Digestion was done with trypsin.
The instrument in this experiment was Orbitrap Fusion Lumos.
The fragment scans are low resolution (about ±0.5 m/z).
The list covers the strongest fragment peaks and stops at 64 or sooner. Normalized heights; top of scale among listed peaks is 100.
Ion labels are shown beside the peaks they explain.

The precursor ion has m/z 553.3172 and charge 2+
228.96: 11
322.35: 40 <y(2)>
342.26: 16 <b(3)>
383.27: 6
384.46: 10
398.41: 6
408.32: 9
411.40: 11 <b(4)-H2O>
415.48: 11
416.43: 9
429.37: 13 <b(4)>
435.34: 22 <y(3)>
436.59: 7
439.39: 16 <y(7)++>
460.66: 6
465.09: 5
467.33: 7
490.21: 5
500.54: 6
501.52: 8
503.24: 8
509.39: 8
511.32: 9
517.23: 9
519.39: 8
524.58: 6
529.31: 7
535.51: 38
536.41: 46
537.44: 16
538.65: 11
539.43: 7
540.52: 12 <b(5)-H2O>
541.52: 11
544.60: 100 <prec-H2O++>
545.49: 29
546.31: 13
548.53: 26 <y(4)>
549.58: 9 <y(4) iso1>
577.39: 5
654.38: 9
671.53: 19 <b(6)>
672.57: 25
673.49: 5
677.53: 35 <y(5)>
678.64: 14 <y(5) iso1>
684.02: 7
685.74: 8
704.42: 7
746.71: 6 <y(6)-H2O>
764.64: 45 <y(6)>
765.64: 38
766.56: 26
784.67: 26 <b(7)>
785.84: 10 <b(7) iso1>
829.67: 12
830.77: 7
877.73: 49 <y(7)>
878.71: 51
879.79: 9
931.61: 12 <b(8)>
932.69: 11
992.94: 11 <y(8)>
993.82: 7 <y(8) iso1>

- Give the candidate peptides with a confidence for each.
  LDLSEILFR, high